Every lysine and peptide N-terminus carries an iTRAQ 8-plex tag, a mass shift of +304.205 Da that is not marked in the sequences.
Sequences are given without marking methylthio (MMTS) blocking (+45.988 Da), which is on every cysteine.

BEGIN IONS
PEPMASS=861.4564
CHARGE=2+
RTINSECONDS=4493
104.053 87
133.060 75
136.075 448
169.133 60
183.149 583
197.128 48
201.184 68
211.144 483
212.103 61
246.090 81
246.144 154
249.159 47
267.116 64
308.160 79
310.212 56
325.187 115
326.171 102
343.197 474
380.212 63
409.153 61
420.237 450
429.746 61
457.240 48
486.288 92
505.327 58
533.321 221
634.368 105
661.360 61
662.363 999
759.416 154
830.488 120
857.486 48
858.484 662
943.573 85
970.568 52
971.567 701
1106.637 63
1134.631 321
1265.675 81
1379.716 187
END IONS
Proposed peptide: DLEPVLYMNPLN - 99%
Molecular formula: C71[13C]7H124N17[15N]O23S
Mass error: -1.8 ppm
Bonds covered: 11 of 11
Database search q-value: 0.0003
Observed mass: 1720.898 Da
Order taken from the database: none
Assigned peaks:
- 104.053: immonium M
- 133.060: y1
- 136.075: immonium Y
- 169.133: internal PV-CO
- 183.149: internal PL-CO
- 197.128: internal PV
- 211.144: internal PL
- 212.103: internal NP
- 246.090: internal MN
- 246.144: y2
- 310.212: internal PVL
- 325.187: y3-H2O
- 326.171: y3-NH3
- 343.197: y3
- 409.153: internal YMN
- 420.237: b1
- 457.240: y4
- 505.327: a2
- 533.321: b2
- 634.368: a3
- 662.363: b3
- 759.416: b4
- 830.488: a5
- 858.484: b5
- 943.573: a6
- 971.567: b6
- 1106.637: a7
- 1134.631: b7
- 1265.675: b8
- 1379.716: b9

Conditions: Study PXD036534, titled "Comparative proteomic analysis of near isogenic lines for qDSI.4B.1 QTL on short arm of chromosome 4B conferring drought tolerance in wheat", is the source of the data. Sample: Triticum aestivum. Recorded for this sample: strain: near-isogenic line pair qDSI.4B.1-8; material: flag leaf; time: 7 days after anthesis; fraction: 8. Proteins were subjected to digestion with trypsin. Acquisition instrument: Q Exactive HF.